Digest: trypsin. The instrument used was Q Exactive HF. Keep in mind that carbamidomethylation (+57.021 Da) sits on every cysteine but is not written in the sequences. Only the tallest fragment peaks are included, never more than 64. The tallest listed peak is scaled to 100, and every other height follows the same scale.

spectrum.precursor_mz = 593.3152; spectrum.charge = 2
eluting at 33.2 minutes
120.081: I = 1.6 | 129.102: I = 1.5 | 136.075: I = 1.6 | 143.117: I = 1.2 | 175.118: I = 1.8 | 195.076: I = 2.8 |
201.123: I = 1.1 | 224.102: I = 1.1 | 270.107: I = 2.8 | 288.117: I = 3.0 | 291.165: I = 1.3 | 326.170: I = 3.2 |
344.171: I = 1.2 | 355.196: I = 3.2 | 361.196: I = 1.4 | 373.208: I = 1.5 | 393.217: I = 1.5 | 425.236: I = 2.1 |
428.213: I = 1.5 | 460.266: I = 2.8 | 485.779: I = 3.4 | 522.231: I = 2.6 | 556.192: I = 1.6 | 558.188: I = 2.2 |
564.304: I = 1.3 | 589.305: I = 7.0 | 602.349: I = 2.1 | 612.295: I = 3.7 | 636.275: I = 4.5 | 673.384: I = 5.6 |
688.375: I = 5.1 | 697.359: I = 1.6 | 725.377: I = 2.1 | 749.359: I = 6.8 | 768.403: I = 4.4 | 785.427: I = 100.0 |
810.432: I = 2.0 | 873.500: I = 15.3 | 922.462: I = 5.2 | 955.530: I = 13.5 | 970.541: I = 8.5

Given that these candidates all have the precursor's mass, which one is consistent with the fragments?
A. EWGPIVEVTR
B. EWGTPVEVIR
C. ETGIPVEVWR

Final answer: C, ETGIPVEVWR. Matched b and y ions: 1 for A, 1 for B and 9 for C.

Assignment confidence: high
Fragment ions: 175.12 y1, 270.11 b3-H2O, 288.12 b3, 326.17 PVE internal, 344.17 y2-NH3, 361.20 y2, 393.22 y6(2+), 425.24 PVEV internal, 460.27 y3, 589.31 y4, 688.38 y5, 768.40 y6-NH3, 785.43 y6, 955.53 y8